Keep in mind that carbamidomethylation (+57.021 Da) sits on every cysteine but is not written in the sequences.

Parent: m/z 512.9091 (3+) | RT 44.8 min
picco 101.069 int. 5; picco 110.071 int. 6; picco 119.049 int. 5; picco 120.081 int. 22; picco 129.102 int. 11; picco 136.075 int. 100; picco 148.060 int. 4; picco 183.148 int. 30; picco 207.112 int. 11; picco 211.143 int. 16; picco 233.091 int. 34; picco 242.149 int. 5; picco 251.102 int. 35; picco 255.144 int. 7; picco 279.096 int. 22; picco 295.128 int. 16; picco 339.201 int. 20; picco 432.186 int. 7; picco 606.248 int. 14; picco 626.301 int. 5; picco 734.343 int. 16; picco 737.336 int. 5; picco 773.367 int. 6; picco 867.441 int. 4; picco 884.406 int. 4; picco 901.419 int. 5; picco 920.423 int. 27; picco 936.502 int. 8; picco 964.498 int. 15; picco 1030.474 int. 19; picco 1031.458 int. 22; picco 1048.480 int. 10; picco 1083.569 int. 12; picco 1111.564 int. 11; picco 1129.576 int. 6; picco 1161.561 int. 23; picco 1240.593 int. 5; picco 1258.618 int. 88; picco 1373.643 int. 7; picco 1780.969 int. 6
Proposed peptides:
* YDPLQWKSSHFE 99%
Chemical formula: C72H97N17O21; Mass error: +0.6 ppm; Bond coverage: 10 of 11; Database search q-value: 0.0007; Taxon: Homo sapiens; Precursor neutral mass: 1535.705 Da; Residues the ladder does not order: none
Assigned peaks: 148.06 = y1 | 295.13 = y2 | 432.19 = y3 | 606.25 = y5 | 734.34 = y6 | 920.42 = y7 | 1048.48 = y8 | 1161.56 = y9 | 1258.62 = y10 | 1373.64 = y11 | 279.10 = b2 | 1030.47 = y8-H2O | 1031.46 = y8-NH3 | 251.10 = a2 | 183.15 = internal PL-CO | 211.14 = internal PL | 242.15 = internal LQ | 339.20 = internal PLQ | 110.07 = Imm-H | 120.08 = Imm-F | 136.08 = Imm-Y

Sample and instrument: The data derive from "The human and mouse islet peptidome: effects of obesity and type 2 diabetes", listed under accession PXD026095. Species listed for the study: Homo sapiens and Mus musculus. Proteolytic digestion was not part of the sample preparation. The data come from Q Exactive.